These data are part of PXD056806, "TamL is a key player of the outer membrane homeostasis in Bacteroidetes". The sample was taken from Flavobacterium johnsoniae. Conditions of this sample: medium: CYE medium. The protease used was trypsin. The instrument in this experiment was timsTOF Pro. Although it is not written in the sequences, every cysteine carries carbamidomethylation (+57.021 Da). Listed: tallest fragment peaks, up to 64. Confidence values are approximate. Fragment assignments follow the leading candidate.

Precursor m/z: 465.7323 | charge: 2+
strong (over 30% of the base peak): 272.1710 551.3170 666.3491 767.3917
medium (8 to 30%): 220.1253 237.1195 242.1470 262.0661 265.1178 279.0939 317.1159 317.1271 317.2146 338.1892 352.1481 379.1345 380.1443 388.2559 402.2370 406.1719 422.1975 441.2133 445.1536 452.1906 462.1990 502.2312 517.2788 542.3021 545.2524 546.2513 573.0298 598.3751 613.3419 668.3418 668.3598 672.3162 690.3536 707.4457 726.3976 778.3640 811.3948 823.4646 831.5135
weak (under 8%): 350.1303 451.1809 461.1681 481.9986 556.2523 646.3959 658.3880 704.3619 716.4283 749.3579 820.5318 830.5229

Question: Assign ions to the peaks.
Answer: y3 (317.2146), y4 (388.2559), y5 (551.3170), y6 (666.3491), y7 (767.3917), b2 (265.1178), b3 (380.1443), a2 (237.1195), a3 (352.1481), internal ALG (242.1470), internal TDYA (451.1809)

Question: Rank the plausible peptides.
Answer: YTDYALGK
Match confidence: almost certain, 99%
Competing matches: none close